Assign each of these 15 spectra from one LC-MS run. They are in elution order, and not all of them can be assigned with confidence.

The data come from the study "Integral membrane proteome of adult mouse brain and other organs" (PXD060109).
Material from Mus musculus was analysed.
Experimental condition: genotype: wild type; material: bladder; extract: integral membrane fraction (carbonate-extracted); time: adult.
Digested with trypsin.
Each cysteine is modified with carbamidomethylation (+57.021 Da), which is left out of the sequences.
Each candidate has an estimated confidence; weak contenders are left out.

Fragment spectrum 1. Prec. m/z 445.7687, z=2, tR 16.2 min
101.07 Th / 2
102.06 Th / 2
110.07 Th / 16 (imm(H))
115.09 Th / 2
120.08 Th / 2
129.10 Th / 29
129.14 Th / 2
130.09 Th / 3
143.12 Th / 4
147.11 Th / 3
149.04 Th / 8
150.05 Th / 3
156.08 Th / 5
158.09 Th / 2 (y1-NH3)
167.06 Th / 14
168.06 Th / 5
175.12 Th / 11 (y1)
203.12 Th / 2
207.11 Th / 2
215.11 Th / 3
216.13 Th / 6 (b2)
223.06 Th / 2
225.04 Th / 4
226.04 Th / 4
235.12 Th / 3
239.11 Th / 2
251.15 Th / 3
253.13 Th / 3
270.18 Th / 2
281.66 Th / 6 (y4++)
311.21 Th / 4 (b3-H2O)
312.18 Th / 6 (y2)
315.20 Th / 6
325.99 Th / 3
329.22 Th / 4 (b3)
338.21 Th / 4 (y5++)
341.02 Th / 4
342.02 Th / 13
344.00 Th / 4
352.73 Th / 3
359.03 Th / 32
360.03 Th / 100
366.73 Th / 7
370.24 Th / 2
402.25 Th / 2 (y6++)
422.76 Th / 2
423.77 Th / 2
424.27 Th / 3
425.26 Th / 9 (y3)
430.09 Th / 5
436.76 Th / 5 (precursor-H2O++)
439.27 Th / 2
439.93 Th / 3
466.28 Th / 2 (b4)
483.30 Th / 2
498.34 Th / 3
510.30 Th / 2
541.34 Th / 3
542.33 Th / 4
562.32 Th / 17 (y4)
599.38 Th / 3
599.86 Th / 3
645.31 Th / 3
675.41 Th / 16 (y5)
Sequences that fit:
* SKLHIHR - confident, 99%

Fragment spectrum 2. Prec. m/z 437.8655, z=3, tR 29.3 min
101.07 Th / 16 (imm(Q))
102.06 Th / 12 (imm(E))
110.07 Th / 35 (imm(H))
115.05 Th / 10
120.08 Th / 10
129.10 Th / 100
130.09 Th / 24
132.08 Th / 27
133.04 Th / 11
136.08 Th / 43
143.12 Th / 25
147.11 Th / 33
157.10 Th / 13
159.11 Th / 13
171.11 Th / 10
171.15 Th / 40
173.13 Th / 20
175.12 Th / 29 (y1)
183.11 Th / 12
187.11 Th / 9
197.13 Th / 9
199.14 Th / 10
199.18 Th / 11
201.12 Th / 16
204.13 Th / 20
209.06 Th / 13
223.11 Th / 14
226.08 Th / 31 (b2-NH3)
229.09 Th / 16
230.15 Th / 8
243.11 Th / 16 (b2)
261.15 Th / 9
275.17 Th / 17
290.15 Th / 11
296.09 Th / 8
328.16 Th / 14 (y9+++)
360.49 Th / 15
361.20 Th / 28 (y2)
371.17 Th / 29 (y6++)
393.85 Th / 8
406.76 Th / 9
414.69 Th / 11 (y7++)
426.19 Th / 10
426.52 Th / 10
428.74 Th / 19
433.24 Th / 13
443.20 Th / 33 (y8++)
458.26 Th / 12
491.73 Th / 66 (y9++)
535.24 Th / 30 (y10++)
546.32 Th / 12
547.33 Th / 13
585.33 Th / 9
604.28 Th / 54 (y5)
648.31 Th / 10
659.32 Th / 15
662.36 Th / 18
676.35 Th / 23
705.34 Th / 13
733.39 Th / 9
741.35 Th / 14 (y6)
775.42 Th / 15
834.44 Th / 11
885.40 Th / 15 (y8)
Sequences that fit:
* NQSPGSHGGEWR - confident, 99%

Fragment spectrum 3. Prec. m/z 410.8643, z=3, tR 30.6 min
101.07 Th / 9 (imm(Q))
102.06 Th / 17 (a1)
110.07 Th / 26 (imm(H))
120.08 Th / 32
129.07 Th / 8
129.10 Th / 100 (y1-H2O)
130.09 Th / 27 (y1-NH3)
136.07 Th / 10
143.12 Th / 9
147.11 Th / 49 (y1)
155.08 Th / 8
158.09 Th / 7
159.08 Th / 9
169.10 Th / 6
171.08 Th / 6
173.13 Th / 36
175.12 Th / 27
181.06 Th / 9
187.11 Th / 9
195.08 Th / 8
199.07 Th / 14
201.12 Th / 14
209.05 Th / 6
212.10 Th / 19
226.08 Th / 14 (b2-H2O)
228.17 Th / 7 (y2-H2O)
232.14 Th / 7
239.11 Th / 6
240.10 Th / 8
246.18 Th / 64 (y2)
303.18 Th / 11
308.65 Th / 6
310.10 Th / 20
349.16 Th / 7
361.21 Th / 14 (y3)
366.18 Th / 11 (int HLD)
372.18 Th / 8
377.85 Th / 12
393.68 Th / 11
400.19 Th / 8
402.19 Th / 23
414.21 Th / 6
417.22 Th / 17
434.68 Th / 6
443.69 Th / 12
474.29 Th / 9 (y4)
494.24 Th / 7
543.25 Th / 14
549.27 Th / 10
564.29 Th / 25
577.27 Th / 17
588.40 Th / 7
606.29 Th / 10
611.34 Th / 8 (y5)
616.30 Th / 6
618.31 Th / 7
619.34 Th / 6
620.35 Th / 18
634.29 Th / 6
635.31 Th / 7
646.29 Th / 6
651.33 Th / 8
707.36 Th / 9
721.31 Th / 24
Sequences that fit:
* ENM(ox)TQHLDVK - confident, 99%

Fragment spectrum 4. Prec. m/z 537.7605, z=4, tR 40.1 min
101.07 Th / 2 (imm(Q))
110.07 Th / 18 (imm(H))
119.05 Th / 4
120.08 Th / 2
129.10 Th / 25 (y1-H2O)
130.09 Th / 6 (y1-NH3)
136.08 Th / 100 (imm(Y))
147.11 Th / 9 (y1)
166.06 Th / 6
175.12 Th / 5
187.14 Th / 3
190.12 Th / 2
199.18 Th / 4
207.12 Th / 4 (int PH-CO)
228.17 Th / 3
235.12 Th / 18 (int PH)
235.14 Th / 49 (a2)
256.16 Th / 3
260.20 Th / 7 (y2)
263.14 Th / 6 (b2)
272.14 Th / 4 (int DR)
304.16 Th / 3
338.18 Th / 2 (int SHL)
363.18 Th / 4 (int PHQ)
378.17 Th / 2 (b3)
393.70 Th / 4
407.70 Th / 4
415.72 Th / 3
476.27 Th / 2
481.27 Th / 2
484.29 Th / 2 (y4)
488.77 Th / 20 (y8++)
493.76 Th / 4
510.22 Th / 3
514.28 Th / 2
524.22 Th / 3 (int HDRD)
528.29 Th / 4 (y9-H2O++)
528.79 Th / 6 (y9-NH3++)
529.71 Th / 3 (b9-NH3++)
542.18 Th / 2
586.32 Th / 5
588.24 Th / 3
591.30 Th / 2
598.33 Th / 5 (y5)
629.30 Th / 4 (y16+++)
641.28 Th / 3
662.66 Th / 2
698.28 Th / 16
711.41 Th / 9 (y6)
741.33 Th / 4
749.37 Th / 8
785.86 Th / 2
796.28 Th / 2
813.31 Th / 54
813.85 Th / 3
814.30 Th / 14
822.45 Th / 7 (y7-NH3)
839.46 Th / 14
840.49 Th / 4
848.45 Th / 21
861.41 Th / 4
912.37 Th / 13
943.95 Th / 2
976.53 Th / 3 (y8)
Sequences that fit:
* YVDSSHDRDPHQLNSHLK - confident, 99%

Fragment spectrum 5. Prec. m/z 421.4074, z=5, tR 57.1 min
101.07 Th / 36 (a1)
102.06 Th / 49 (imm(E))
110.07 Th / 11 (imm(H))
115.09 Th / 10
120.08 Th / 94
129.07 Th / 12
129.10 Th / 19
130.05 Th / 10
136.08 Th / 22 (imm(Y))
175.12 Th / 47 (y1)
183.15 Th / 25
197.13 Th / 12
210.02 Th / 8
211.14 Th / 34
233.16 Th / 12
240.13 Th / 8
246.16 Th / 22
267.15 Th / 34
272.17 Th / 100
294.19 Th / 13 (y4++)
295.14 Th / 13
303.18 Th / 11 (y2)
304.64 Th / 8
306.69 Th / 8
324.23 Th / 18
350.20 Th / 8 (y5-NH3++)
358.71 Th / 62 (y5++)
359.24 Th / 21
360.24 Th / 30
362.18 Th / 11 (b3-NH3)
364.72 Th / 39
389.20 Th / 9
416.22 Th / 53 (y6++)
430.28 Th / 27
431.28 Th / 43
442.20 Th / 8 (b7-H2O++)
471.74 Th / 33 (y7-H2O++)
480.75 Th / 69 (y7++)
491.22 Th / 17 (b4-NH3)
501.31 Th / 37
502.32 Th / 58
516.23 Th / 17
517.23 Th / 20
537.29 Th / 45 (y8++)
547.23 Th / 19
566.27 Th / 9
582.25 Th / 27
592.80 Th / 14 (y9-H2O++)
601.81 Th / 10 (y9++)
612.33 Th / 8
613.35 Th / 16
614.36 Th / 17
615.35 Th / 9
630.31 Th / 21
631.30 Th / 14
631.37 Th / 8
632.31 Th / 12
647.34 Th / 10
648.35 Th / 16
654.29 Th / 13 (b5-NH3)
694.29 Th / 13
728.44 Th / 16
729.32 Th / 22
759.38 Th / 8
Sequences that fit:
* QLHEYETELEDERKQR - confident, 99%
Likely co-fragmented peptide: KEEELQAALAR (3+), giving y2 (246.16), y3 (359.24), y4 (430.28), y5 (501.31), b4 (516.23)

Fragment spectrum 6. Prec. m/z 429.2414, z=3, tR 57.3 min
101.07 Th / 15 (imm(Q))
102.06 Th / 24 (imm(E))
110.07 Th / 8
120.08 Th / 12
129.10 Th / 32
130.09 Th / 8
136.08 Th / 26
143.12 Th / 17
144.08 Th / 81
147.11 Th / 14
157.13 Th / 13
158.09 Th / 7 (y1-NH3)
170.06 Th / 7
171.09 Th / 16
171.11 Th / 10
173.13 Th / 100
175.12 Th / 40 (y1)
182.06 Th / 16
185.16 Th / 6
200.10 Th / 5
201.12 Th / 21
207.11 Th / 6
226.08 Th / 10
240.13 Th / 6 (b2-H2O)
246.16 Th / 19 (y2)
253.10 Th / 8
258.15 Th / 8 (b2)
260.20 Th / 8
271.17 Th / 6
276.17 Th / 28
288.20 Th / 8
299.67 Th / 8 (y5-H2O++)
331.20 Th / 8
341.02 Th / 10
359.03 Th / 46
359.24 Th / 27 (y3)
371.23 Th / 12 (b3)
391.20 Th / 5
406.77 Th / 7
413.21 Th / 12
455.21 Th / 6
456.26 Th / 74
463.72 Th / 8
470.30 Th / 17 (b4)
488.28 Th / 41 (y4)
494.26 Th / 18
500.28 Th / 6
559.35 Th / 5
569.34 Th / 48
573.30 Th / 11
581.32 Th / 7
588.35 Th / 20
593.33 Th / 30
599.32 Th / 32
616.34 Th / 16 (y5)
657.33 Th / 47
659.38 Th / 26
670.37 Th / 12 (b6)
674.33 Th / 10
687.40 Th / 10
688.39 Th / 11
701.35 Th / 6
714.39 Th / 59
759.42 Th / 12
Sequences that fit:
* KELVEAQELAR - confident, 99%

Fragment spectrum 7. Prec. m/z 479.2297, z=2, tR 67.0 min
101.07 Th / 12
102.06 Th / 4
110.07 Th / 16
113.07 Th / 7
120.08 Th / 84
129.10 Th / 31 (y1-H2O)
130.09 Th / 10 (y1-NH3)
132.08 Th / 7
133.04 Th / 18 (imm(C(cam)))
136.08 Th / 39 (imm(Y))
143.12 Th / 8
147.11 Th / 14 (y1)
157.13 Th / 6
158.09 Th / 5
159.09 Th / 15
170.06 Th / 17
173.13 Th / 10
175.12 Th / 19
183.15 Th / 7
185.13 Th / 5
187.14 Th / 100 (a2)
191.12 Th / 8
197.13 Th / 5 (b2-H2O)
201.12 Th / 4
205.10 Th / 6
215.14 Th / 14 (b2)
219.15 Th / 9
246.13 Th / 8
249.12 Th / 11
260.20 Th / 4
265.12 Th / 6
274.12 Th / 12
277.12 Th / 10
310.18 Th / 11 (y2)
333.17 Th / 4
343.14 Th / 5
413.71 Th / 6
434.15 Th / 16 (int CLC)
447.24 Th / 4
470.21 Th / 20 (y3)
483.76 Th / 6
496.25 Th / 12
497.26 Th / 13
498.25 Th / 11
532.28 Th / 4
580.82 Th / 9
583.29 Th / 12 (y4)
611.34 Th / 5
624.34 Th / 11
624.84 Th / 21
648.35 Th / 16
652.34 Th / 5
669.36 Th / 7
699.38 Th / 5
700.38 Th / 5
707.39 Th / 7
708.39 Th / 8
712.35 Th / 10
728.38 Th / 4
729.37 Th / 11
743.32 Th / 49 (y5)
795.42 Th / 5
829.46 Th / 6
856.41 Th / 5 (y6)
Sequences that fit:
* TLCLCYK - confident, 99%

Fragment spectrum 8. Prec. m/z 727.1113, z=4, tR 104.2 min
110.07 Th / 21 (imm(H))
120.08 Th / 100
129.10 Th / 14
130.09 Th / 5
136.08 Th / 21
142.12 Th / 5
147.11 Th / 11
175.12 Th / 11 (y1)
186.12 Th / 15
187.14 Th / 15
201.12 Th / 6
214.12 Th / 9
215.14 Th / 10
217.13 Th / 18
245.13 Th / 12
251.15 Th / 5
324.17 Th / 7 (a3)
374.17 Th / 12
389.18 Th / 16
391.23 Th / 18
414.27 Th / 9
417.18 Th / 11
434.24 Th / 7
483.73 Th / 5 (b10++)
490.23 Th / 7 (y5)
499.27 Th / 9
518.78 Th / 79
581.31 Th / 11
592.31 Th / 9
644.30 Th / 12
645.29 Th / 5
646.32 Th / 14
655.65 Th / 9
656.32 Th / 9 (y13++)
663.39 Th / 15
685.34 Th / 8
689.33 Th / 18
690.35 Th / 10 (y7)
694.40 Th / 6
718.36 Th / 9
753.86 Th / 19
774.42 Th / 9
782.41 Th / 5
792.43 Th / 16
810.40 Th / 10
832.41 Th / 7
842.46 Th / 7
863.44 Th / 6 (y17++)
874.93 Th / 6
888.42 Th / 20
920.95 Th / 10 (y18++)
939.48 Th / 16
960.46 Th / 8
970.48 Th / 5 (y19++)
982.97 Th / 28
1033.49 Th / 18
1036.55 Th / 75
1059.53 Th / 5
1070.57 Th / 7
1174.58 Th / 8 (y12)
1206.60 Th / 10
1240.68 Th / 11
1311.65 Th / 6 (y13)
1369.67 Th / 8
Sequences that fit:
* HVDKGTAEGAVDAMLVHGQDAITVSNGGR - probable, 90%
Likely co-fragmented peptide: ITSEELHYFVQNHFTSAR (3+), giving b2 (215.14), y4 (434.24), y5 (581.31), y6 (718.36), b7 (810.40), y8 (960.46), y9 (1059.53), y10 (1206.60), y11 (1369.67)

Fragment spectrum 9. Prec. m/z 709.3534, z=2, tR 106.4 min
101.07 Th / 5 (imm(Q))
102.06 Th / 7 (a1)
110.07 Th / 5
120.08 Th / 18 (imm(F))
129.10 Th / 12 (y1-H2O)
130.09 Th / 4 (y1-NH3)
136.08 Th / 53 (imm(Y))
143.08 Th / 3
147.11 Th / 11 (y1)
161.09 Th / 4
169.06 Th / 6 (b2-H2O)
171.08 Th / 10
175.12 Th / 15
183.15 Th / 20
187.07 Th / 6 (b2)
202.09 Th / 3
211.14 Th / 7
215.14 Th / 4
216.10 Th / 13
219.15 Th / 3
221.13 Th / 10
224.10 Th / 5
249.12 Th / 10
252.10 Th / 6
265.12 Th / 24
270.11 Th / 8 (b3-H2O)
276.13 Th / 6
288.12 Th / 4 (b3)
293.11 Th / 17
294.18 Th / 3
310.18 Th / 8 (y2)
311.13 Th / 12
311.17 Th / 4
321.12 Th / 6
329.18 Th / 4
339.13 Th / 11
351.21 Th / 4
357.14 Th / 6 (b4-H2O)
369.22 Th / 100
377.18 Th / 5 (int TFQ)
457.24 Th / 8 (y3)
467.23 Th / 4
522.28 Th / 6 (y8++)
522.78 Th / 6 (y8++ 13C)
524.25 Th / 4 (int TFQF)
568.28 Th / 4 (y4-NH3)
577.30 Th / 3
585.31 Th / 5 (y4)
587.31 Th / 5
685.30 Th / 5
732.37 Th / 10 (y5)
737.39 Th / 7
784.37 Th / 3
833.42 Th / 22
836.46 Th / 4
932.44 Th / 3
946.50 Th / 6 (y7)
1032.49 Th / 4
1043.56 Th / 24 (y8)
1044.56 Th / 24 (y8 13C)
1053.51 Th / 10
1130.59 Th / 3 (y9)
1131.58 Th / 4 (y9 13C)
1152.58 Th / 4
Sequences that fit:
* EGTSPITFQFYK - confident, 99%

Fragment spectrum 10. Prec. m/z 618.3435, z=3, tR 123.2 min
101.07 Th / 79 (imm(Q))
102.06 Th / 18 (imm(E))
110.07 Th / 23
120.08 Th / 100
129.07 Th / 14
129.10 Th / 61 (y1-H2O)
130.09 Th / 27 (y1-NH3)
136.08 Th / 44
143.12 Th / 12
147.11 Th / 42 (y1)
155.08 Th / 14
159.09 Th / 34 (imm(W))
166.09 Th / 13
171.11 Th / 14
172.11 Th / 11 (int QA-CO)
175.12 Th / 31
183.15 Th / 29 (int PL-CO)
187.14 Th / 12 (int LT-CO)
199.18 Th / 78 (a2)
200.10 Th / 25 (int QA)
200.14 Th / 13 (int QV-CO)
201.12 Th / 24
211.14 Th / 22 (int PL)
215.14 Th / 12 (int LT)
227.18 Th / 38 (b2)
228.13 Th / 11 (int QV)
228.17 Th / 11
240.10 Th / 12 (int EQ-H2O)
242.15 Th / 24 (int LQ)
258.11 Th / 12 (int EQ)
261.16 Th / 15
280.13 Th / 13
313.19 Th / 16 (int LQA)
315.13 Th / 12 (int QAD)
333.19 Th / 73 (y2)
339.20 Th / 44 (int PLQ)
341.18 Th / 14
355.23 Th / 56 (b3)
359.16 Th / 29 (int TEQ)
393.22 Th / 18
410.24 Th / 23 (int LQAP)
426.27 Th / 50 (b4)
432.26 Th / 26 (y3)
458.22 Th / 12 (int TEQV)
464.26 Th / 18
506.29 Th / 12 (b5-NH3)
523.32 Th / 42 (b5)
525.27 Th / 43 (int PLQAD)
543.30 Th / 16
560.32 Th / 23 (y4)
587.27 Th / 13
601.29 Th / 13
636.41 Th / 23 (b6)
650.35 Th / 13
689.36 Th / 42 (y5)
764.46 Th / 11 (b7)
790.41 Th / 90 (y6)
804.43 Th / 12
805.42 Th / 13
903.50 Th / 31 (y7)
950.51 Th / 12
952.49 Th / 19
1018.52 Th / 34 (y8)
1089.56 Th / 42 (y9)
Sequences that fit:
* LLQAPLQADLTEQVWK - confident, 99%

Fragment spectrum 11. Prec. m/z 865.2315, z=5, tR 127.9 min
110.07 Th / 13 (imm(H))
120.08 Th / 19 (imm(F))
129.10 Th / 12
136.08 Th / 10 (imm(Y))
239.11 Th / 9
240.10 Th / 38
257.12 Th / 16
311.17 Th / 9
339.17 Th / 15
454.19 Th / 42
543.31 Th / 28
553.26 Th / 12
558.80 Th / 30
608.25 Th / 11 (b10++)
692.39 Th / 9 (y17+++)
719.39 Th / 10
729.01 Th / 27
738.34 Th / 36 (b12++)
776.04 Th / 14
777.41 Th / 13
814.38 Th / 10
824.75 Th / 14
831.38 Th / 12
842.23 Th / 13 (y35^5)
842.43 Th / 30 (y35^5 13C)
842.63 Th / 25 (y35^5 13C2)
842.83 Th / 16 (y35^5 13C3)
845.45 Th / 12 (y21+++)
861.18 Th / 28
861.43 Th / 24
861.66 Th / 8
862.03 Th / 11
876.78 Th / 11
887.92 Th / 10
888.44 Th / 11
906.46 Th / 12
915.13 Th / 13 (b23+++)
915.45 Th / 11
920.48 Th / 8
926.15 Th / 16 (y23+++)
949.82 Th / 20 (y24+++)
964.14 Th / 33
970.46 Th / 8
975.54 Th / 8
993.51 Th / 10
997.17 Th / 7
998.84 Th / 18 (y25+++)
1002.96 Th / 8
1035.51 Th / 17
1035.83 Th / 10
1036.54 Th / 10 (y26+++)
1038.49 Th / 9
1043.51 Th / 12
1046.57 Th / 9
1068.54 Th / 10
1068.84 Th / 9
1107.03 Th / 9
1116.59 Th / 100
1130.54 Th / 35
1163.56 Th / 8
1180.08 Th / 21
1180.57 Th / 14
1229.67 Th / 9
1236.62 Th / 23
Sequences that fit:
* DPNDHTVCYLLFANQSEKDILLRPELEELRNEHSAR - possible, 60%

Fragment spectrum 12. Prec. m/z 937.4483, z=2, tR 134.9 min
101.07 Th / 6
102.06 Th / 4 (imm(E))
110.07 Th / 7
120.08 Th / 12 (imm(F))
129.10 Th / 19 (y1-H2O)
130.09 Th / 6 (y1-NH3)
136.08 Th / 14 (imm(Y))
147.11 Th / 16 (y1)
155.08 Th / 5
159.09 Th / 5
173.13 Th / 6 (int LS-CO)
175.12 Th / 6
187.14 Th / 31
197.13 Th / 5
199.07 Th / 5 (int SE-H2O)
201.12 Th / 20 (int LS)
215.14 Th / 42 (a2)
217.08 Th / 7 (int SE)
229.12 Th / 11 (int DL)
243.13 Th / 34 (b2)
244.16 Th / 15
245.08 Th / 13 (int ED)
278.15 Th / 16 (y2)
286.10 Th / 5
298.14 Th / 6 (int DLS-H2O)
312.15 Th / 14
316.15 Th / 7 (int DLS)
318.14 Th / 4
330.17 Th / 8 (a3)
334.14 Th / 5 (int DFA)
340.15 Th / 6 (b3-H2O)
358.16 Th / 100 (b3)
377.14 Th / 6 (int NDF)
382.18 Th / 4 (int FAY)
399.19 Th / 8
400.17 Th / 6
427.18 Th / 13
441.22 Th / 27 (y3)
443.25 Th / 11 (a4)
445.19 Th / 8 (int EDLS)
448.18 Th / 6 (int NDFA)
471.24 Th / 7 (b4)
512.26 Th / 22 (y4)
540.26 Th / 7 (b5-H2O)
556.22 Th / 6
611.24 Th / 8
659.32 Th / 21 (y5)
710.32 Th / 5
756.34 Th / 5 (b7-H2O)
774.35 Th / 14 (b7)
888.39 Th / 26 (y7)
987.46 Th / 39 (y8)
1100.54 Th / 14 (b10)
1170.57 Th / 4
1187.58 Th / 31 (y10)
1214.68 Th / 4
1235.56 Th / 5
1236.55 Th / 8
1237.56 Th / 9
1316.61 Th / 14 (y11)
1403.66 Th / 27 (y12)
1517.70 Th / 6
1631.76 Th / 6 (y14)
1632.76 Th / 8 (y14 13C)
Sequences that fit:
* LEDLSESIVNDFAYMK - confident, 99%

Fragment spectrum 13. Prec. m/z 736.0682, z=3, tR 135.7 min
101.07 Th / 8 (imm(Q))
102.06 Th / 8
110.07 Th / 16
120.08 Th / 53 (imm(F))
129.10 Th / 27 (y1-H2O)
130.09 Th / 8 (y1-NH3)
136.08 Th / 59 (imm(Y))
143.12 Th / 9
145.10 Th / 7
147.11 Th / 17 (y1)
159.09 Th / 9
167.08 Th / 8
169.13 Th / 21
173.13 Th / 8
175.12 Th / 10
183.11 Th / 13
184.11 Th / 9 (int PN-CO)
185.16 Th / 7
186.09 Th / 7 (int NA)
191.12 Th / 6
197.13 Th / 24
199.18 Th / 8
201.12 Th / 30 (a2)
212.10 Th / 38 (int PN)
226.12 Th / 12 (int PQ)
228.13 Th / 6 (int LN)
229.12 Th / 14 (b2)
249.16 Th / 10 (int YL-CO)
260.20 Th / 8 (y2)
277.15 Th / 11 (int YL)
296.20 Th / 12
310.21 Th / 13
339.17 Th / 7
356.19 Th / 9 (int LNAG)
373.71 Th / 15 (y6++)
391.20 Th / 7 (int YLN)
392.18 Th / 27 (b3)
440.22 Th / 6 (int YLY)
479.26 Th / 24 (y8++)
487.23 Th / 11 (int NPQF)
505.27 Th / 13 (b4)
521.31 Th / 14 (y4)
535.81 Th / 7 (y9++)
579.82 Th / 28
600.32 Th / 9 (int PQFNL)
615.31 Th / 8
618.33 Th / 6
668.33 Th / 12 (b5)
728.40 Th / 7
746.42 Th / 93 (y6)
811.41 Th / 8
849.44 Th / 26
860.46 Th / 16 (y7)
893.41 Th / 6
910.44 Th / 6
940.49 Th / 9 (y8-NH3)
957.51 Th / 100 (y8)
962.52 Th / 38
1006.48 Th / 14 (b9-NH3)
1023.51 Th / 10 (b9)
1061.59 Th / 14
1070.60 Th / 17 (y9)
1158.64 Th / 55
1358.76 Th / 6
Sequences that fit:
* LDYLYLNAGILPNPQFNLK - confident, 99%
Likely co-fragmented peptide: ISLPVILMDETLK (2+), giving y7 (849.44), y8 (962.52), y9 (1061.59), y10 (1158.64), y12 (1358.76)

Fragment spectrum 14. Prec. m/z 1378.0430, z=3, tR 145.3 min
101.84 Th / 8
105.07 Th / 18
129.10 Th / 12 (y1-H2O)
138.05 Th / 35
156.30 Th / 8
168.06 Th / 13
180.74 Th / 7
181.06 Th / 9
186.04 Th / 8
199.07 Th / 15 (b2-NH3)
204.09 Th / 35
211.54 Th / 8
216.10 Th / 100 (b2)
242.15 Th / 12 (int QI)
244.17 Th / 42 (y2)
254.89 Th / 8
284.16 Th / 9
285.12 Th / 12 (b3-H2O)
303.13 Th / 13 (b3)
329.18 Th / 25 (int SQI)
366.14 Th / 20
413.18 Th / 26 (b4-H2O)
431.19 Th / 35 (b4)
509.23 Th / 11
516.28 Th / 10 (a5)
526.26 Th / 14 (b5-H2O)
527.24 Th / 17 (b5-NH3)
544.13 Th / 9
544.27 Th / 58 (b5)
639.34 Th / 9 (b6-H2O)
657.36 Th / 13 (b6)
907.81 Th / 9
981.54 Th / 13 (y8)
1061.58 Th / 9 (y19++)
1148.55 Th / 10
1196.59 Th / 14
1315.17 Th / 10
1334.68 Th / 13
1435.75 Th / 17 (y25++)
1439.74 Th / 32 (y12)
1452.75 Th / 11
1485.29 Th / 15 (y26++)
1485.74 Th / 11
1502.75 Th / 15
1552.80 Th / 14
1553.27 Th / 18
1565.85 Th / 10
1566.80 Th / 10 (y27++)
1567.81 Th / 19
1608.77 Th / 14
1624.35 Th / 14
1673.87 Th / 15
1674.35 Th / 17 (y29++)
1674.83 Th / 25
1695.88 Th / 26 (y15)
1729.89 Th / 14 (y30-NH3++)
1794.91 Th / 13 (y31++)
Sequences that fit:
* SQSQILQTNYVDYLDELALEIGAKPDFVSLFFKDPK - probable, 90%

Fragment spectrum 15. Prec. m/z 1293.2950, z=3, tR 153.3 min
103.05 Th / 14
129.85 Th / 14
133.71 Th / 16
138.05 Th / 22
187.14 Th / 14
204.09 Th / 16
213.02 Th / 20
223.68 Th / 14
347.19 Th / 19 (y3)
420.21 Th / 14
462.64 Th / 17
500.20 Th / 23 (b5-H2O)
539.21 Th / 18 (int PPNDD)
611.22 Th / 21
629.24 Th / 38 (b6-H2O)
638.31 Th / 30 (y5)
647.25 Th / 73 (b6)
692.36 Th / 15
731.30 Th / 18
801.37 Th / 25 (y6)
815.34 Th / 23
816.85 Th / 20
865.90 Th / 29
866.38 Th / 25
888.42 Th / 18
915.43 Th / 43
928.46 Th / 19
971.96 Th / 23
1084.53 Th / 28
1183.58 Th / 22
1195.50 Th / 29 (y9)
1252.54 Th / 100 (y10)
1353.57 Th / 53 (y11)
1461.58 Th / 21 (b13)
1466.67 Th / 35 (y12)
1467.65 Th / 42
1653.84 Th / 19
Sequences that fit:
* SATEEEPPNDDLYLGVVLSAVVIITGCFSYYQEAK - probable, 90%